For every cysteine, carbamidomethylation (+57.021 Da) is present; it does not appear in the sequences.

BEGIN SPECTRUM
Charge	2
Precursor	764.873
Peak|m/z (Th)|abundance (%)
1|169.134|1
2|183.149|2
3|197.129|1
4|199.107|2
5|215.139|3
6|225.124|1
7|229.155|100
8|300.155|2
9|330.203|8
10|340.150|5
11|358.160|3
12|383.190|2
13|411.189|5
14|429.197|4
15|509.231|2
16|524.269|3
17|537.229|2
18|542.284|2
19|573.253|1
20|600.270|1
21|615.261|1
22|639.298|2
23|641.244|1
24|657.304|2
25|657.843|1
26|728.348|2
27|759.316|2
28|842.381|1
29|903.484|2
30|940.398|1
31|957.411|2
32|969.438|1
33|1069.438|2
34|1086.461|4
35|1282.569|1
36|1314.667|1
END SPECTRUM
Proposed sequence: ELDALDANDELTPL
Confidence: 99%
Modified residues: none | Chemical formula: C65H105N15O27 | Theoretical neutral mass: 1527.7304 Da | Intensity explained: 88% | Backbone bonds with an ion: 10 of 13 | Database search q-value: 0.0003 | From protein: ATP-dependent RNA helicase A (DHX9, Q08211) | Taxon: Homo sapiens | Peptide ends: one end was not made by the enzyme
Explained peaks:
| m/z | ion |
|---|---|
| 199.107 | internal TP |
| 215.139 | a2 |
| 225.124 | b2-H2O |
| 229.155 | y2 |
| 300.155 | internal LDA |
| 330.203 | y3 |
| 340.150 | b3-H2O |
| 358.160 | b3 |
| 411.189 | b4-H2O |
| 429.197 | b4 |
| 524.269 | b5-H2O |
| 542.284 | b5 |
| 639.298 | b6-H2O |
| 657.304 | b6 |
| 728.348 | b7 |
| 842.381 | b8 |
| 940.398 | b9-NH3 |
| 957.411 | b9 |
| 969.438 | y9-H2O |
| 1069.438 | b10-NH3 |
| 1086.461 | b10 |
| 1282.569 | b12-H2O |

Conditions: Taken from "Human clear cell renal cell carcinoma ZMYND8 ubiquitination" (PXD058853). The sample comes from Homo sapiens. Sample conditions: strain: HEK293T; material: cell lysate immunoprecipitate; genotype: overexpression of tagged ZMYND8, ubiquitin and SPOP. The proteins had been digested by trypsin. Mass spectrometer used: LTQ Orbitrap Elite. Where isotope peaks gave a fragment's charge, it was converted to its singly charged m/z.